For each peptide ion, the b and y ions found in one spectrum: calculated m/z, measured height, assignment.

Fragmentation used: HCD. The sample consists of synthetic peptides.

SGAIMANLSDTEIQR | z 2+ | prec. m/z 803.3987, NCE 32
145.06  17% "b2"
175.12  25% "y1"
216.10  88% "b3"
303.18  12% "y2"
329.18  36% "b4"
416.26  13% "y3"
460.22  10% "b5"
531.26  7% "b6"
545.30  7% "y4"
645.30  4% "b7"
646.35  53% "y5"
758.39  5% "b8"
761.38  24% "y6"
848.41  97% "y7"
961.49  46% "y8"
1075.54  74% "y9"
1146.57  100% "y10"
1277.62  83% "y11"
1390.70  2% "y12"

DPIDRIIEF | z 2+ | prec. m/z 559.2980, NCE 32
166.09  100% "y1"
213.09  34% "b2"
295.13  9% "y2"
299.15  10% "b5++"
326.17  9% "b3"
355.70  12% "b6++"
408.21  3% "y3"
412.24  7% "b7++"
441.20  3% "b4"
476.76  10% "b8++"
501.78  16% "y8++"
597.30  33% "b5"
677.40  17% "y5"
710.38  61% "b6"
792.43  95% "y6"
823.47  73% "b7"
905.51  84% "y7"
952.51  50% "b8"
1002.56  4% "y8"

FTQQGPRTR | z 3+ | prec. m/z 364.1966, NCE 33
175.12  23% "y1"
249.12  3% "b2"
265.16  3% "y4++"
276.17  7% "y2"
293.67  12% "y5++"
357.70  12% "y6++"
421.73  44% "y7++"
472.26  100% "y8++"
586.34  7% "y5"
714.40  4% "y6"

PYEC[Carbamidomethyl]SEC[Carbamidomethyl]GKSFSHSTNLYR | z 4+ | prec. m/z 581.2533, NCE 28
175.12  9% "y1"
261.12  38% "b2"
338.18  5% "y2"
377.20  4% "y6++"
390.17  17% "b3"
445.73  14% "y7++"
447.23  3% "y11+++"
451.27  4% "y3"
489.24  9% "y8++"
519.58  19% "y13+++"
523.87  25% "b13+++"
550.20  7% "b4"
552.89  19% "b14+++"
562.59  4% "y14+++"
562.78  3% "y9++"
565.31  24% "y4"
591.61  8% "y15+++"
606.29  24% "y10++"
624.58  4% "b16+++"
644.95  47% "y16+++"
666.36  43% "y5"
670.34  11% "y11++"
687.96  91% "y17+++"
698.85  22% "y12++"
716.78  8% "b12++"
742.32  100% "y18+++"
753.39  68% "y6"
766.27  9% "b6"
778.87  28% "y13++"
785.31  6% "b13++"
843.39  9% "y14++"
886.90  25% "y15++"
890.45  5% "y7"
926.30  3% "b7"
966.92  19% "y16++"
1031.44  3% "y17++"

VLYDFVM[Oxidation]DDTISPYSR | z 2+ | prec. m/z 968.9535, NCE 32
175.12  11% "y1"
213.16  67% "b2"
262.15  12% "y2"
376.22  5% "b3"
425.21  5% "y3"
491.25  19% "b4"
522.27  93% "y4"
600.76  2% "y10++"
609.30  100% "y5"
638.32  12% "b5"
650.30  1% "y11++"
722.38  20% "y6"
723.83  1% "y12++"
737.39  5% "b6"
823.43  38% "y7"
862.88  1% "y14++"
884.42  1% "b7"
919.42  1% "y15++"
938.46  29% "y8"
999.45  1% "b8"
1053.48  38% "y9"
1114.48  1% "b9"
1200.52  40% "y10"
1215.52  1% "b10"
1299.59  18% "y11"
1446.66  8% "y12"
1561.68  8% "y13"
1724.75  4% "y14"